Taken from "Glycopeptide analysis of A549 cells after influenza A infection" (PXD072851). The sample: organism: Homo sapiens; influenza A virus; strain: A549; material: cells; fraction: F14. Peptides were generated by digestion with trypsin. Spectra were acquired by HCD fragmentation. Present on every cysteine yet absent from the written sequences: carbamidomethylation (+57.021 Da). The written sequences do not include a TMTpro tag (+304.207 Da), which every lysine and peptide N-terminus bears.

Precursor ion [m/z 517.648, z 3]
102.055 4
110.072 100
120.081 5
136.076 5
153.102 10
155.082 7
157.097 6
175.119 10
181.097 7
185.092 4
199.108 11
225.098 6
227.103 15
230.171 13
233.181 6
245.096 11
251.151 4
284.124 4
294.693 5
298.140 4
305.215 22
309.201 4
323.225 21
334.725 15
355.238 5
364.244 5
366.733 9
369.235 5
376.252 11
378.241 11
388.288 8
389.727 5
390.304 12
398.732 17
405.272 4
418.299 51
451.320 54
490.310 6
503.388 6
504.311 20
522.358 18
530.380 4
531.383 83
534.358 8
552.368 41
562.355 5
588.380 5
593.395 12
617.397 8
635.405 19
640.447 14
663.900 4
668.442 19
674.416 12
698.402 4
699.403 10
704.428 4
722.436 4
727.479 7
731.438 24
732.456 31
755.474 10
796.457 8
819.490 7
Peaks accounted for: 451.320 (y1), 552.368 (y2), 699.403 (y3), 796.457 (y4), 398.732 (y4^2), 418.299 (b1), 531.383 (b2), 668.442 (b3), 334.725 (b3^2), 755.474 (b4), 378.241 (b4^2), 534.358 (y2-H2O), 635.405 (y3-CH4SO), 732.456 (y4-CH4SO), 366.733 (y4-CH4SO^2), 389.727 (y4-H2O^2), 819.490 (y5-CH4SO), 369.235 (b4-H2O^2), 390.304 (a1), 503.388 (a2), 640.447 (a3), 727.479 (a4), 157.097 (int(SP-CO)), 185.092 (int(SP)), 225.098 (int(HS)), 245.096 (int(PM(+15.99))), 251.151 (int(LH)), 110.072 (H immonium), 305.215 (cleaved tag)
First choice: LLHSPM(+15.99)TK (0.99)
Theoretical neutral mass: 1549.9147 Da; Explained intensity: 67%; Bonds covered: 7 of 7; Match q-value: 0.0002; Residues whose order the peaks leave open: none